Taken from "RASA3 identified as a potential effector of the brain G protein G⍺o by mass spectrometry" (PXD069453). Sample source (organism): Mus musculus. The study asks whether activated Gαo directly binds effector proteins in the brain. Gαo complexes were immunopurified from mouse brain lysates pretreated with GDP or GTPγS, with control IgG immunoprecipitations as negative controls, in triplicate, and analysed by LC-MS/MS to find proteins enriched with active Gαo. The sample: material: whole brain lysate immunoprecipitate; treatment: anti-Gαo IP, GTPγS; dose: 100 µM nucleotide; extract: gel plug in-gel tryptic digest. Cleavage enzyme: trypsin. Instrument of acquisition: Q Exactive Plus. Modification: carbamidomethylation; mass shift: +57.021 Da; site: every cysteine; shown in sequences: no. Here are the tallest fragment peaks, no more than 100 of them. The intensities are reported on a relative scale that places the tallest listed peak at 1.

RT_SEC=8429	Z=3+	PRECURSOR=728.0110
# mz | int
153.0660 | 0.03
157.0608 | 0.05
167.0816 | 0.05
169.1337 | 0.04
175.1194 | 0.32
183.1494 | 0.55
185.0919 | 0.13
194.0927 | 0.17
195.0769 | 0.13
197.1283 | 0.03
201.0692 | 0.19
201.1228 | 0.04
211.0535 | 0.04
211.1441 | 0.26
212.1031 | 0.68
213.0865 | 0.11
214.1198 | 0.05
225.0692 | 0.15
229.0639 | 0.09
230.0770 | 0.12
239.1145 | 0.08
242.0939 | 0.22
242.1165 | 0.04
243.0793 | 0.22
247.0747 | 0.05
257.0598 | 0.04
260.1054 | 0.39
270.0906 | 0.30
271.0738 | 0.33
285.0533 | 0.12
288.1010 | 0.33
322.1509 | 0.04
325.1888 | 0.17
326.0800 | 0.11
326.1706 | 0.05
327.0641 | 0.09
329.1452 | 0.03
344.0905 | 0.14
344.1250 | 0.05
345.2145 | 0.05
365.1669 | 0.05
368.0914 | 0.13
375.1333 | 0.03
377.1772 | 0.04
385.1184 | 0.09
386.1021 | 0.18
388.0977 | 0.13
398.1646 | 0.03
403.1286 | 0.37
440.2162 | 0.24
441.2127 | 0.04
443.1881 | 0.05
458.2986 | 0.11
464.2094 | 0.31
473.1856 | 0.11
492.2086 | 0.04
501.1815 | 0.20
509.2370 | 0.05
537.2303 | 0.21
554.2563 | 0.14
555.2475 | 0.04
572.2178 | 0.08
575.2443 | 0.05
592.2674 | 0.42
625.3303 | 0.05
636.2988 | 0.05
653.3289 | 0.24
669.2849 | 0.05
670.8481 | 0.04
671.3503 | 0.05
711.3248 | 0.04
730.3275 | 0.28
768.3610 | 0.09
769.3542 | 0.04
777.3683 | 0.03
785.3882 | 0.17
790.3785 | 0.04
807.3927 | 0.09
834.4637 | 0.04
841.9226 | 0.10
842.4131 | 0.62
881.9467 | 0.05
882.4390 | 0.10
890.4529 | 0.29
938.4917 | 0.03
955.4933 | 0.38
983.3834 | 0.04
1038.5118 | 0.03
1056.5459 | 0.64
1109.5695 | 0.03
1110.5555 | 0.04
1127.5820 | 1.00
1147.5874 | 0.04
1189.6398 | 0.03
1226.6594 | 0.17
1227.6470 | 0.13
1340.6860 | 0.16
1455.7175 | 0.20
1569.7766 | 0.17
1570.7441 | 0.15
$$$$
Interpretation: (ac)-NMDPLNDNVATLLHQSSDR
Estimated confidence: medium
Also possible: none in contention
Precursor neutral mass: 2181.011 Da
Fragment annotation: 157.06 b1, 175.12 y1, 183.15 PL-CO internal, 185.09 DP-CO internal, 211.14 PL internal, 213.09 DP internal, 214.12 NV internal, 230.08 ND internal, 247.07 MD internal, 260.11 a2, 270.09 b2-H2O, 271.07 b2-NH3, 288.10 b2, 325.19 PLN internal, 326.17 DPL internal, 329.15 DNV internal, 344.13 MDP internal, 365.17 y6²⁺, 375.13 a3, 377.18 y3, 385.12 b3-H2O, 386.10 b3-NH3, 403.13 b3, 440.22 DPLN internal, 443.19 NDNV internal, 464.21 y4, 554.26 PLNDN internal, 575.24 y5-NH3, 592.27 y5, 653.33 PLNDNV internal, 670.85 y12²⁺, 671.35 y12²⁺ iso1, 711.32 y6-H2O, 785.39 y14²⁺, 841.92 y15²⁺, 842.41 y7, 881.95 y16-NH3²⁺, 890.45 y16²⁺, 955.49 y8, 1056.55 y9, 1109.57 y10-H2O, 1110.56 y10-NH3, 1127.58 y10, 1226.66 y11, 1340.69 y12, 1455.72 y13, 1569.78 y14